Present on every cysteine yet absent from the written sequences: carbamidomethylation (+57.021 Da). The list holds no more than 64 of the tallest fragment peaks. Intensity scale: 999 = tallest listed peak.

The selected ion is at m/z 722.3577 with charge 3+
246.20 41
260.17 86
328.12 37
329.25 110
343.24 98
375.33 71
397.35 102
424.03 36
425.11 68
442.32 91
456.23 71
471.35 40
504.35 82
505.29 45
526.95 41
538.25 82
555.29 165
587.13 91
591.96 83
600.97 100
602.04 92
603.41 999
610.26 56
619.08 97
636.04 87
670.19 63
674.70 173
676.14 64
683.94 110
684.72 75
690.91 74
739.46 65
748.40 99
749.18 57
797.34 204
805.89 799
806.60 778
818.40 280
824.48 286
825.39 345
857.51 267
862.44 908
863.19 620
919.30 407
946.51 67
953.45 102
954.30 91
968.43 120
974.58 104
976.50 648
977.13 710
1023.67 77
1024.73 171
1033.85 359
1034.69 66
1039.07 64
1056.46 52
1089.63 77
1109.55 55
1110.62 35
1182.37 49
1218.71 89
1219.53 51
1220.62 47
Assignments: 260.17 = y2 | 329.25 = b3 | 375.33 = y3 | 425.11 = b4-NH3 | 442.32 = b4 | 504.35 = y4 | 538.25 = b5-NH3 | 555.29 = b5 or y9^2+ | 670.19 = b6 | 674.70 = b11^2+ or y11-H2O^2+ | 683.94 = y11^2+ | 739.46 = y12-H2O^2+ | 748.40 = y12^2+ | 805.89 = y13^2+ | 818.40 = y7 | 862.44 = y14^2+ | 919.30 = y15^2+ | 946.51 = y8 | 953.45 = b16^2+ | 976.50 = y16^2+ | 1033.85 = y17^2+ | 1056.46 = b9 | 1109.55 = y9 | 1110.62 = y9 isotope
Rank 1: VNDLIDEEKYQSNIEDIK 99%
PTMs: none; Chemical formula: C93H149N23O36; Error: -1.1 ppm; Backbone bonds with an ion: 13 of 17; Source protein: Putative methyl-accepting chemotaxis protein YoaH (yoaH, C0SP89); Location: 92-109; Organism: Bacillus subtilis; Residues the ladder does not order: E8-K9, S12-I14, I17-K18

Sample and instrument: Sample organism: Bacillus subtilis subsp. subtilis str. 168. Conditions of this sample: strain: 168; material: cells; medium: LB; extract: anti-FLAG affinity pull-down, in-gel tryptic digest. Proteolysis: trypsin. Which instrument? Q Exactive Plus. MS2 resolution: low (0.5 m/z tolerance).